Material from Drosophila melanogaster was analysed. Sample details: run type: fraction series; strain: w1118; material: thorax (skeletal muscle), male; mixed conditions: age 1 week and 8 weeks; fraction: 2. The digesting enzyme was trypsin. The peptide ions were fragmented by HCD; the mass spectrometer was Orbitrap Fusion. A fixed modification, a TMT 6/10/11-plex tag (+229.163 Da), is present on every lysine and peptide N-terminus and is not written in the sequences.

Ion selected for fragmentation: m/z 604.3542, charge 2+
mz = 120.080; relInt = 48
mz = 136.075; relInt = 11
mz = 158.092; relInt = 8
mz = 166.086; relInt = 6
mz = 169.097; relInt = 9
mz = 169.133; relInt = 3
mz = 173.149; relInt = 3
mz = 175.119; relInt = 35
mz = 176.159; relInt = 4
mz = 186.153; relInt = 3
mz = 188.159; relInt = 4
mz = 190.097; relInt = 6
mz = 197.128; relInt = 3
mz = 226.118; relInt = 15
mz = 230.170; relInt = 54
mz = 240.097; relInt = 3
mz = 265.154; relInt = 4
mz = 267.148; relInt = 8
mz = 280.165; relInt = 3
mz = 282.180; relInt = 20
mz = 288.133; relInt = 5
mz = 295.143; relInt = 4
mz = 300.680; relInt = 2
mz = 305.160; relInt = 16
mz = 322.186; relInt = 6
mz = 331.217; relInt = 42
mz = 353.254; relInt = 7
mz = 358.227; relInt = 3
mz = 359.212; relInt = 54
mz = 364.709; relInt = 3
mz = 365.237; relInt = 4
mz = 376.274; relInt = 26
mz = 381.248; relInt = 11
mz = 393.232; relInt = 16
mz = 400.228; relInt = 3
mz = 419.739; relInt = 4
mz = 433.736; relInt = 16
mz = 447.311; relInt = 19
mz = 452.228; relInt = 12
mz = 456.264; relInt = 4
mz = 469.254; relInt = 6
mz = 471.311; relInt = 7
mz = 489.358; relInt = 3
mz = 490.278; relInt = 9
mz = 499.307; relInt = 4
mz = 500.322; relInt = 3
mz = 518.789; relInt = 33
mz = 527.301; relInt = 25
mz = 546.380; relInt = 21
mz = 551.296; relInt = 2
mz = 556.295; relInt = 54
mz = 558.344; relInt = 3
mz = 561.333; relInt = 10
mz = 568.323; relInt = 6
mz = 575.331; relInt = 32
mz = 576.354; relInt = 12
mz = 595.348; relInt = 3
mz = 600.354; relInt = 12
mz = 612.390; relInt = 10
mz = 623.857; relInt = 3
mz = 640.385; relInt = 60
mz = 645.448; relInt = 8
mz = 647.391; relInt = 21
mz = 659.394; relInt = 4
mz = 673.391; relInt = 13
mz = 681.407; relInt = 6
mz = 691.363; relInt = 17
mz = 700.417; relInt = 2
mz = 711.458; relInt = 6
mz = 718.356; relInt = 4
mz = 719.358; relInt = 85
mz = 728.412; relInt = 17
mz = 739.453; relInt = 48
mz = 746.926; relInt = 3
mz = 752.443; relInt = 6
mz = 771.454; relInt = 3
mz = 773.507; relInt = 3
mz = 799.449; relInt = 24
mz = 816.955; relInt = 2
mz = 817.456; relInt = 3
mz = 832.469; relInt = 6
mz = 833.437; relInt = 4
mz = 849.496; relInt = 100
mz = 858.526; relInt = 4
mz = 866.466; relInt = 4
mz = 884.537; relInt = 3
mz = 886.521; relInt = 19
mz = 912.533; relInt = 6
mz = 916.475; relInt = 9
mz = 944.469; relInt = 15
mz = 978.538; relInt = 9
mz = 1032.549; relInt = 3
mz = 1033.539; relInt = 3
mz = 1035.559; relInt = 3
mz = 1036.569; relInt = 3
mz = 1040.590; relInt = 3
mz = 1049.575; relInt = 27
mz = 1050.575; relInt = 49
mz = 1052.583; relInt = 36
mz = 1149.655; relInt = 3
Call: EPALVFFR - 99%
Chemical formula: C56[13C]4H91N12[15N]O13 | Bonds covered: 7 of 7 | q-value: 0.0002 | Source protein: GH08893p (Dmel\CG11790, Q8SWX6) | Location: 91-98 | Protein's organism: Drosophila melanogaster | Observed mass: 1206.694 Da | Order taken from the database: none
Ion assignments:
imm(F)	120.08
y(1)-NH3	158.09
y(1)	175.12
cleaved tag	230.17
int. PAL	282.18
y(2)-NH3	305.16
y(2)	322.19
a(1)	331.22
b(1)	359.21
int. PALV	381.25
y(3)-NH3	452.23
b(2)	456.26
y(3)	469.25
a(3)	499.31
b(3)	527.30
y(4)-NH3	551.30
y(4)	568.32
precursor-H2O++	595.35
a(4)	612.39
b(4)	640.39
y(5)	681.41
a(5)	711.46
b(5)	739.45
y(6)	752.44
y(7)-NH3	832.47
y(7)	849.50
a(6)	858.53
b(6)	886.52